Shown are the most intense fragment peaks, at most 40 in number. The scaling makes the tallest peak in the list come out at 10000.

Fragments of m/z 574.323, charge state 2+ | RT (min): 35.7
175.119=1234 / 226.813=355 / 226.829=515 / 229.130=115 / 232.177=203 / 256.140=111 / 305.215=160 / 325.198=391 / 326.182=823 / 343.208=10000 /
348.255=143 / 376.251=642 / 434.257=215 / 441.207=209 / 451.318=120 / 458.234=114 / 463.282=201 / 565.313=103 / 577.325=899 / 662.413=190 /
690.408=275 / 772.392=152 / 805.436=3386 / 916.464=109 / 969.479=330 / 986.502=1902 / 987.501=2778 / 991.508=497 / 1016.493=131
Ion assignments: y1 = 175.119; y2-NH3 = 229.130; intact tag = 305.215; y3-H2O = 325.198; y3-NH3 = 326.182; y3 = 343.208; a1 = 348.255; b1 = 376.251; y4-NH3 = 441.207; y4 = 458.234; b2 = 463.282; precursor-H2O²⁺ = 565.313; b3 = 577.325; a4 = 662.413; b4 = 690.408; y7 = 772.392; b5 = 805.436
Candidate peptides:
1. [+304.2071]-ASNIDPAR [99%]
Mods: a TMTpro tag on the N-terminus
Elemental formula: C42[13C]7H83N13[15N]2O16
Cleavages seen: 6 of 7
Neutral mass: 1146.631 Da
Residues whose order the peaks leave open: P6-A7

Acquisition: The sample was digested using trypsin. Spectra from Orbitrap Fusion Lumos.